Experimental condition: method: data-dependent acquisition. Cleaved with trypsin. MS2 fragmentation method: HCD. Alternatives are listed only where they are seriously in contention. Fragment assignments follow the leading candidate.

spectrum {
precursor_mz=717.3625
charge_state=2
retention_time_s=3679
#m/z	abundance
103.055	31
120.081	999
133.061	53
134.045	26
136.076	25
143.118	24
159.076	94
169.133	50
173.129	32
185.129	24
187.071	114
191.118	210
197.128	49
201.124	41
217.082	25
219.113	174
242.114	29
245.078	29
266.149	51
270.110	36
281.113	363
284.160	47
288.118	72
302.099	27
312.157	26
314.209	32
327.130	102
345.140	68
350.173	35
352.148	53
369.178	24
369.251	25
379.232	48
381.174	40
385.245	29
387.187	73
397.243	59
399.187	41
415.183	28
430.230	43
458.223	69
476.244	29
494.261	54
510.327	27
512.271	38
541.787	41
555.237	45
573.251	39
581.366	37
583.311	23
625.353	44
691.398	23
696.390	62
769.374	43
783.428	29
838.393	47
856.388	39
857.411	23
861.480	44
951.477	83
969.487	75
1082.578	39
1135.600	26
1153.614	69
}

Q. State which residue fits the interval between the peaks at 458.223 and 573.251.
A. The spacing comes out at 115.028. That corresponds to aspartate (D), residue mass 115.027.

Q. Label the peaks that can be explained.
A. y1 134.045 | y2 281.113 | y3 352.148 | y8 861.480 | b2 187.071 | b3 288.118 | b4 345.140 | b5 458.223 | b6 573.251 | b8 769.374 | b9 856.388 | b10 969.487 | b11 1082.578 | b12 1153.614 | b3-H2O 270.110 | b4-H2O 327.130 | b6-H2O 555.237 | b9-H2O 838.393 | b10-H2O 951.477 | b12-H2O 1135.600 | a2 159.076 | a5 430.230 | int(PV-CO) 169.133 | int(SL-CO) 173.129 | int(IA) 185.129 | int(AF-CO) 191.118 | int(PV) 197.128 | int(SL) 201.124 | int(AF) 219.113 | int(PVS-H2O) 266.149 | int(PVS) 284.160 | int(DPV) 312.157 | int(SLI) 314.209 | int(SLIA) 385.245 | int(TGID) 387.187 | int(PVSL) 397.243 | int(DPVS) 399.187 | int(PVSLI) 510.327 | int(PVSLIA) 581.366 | F immonium 120.081

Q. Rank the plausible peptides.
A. DATGIDPVSLIAFD [99%]

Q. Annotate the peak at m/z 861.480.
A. The signal at m/z 861.480 is annotated y8: the last 8 residues (PVSLIAFD), charge 1+.